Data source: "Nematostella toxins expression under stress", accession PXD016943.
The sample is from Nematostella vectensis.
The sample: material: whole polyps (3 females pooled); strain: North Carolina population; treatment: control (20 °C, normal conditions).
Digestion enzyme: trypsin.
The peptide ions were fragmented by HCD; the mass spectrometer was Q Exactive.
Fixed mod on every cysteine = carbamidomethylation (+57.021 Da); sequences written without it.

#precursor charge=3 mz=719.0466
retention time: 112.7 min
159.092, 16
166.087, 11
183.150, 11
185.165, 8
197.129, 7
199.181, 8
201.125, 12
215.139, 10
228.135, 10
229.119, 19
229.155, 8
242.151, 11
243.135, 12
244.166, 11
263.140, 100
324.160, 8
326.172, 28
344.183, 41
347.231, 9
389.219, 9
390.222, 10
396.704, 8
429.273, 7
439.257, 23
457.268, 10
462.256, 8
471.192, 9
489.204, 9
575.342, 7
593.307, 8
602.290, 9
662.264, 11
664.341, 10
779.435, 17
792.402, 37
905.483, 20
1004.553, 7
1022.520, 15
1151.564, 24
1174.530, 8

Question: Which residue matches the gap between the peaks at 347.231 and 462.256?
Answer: Subtraction gives 115.025, which matches the residue mass of aspartate (D) (115.027).

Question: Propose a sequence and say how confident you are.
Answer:
1. LHDINAQLVEDQGFLDSLK | high, 98%

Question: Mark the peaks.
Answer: 347.231: y3; 462.256: y4; 575.342: y5; 779.435: y7; 390.222: y7 2+; 1022.520: y9; 1151.564: y10; 593.307: b5; 664.341: b6; 792.402: b7; 396.704: b7 2+; 905.483: b8; 1004.553: b9; 324.160: b6-NH3 2+

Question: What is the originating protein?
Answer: AP complex subunit beta (NEMVEDRAFT_v1g190491, A7SJK8), residues 148 to 166.

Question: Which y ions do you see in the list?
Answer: y3, y4, y5, y7, y9 and y10.

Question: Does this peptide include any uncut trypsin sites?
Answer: None were missed.